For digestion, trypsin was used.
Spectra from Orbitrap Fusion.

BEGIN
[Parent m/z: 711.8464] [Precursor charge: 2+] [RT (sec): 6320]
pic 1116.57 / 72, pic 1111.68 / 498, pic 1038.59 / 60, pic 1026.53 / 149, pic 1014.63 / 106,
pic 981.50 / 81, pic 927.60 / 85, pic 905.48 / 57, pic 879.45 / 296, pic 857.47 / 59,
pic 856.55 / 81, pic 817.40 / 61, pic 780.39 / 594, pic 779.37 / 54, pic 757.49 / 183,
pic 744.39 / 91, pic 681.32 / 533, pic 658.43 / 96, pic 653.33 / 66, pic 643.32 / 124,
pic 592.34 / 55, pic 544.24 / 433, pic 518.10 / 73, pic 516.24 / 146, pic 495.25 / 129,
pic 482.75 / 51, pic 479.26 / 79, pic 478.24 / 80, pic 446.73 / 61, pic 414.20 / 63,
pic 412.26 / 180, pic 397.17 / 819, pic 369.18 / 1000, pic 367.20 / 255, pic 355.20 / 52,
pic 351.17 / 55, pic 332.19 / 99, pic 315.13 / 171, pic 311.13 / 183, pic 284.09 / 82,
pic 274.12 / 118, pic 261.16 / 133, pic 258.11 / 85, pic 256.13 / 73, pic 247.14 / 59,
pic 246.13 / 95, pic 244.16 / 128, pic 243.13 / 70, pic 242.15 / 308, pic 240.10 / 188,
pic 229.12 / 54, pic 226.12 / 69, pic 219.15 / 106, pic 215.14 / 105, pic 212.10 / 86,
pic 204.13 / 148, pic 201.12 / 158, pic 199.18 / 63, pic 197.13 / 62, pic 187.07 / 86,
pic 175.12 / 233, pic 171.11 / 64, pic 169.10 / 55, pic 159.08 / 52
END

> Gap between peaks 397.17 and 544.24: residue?
Delta = 147.07; match: phenylalanine (F) (residue mass 147.07).

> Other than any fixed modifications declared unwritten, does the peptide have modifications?
Yes, the peptide bears cyclisation to pyroglutamate on the N-terminus.

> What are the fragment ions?
* 204.13 = y2 +GK
* 367.20 = y3 +Y
* 495.25 = y4 +Q
* 681.32 = y6 +GE
* 780.39 = y7 +V
* 879.45 = y8 +V
* 1026.53 = y9 +F
* 284.09 = b3 +[Gln->pyro-Glu]-QGD
* 397.17 = b4 +I
* 544.24 = b5 +F
* 369.18 = a4
* 516.24 = a5
* 315.13 = GEQ internal
* 414.20 = VGEQ internal

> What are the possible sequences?
[Gln->pyro-Glu]-QGDIFVVGEQYGK [almost certain]
Probable co-eluting peptide: AGIAPSAVVLVATVR (2+), giving y1 175.12, b3 242.15, y6 658.43, y7 757.49, y9 927.60, y10 1014.63, y11 1111.68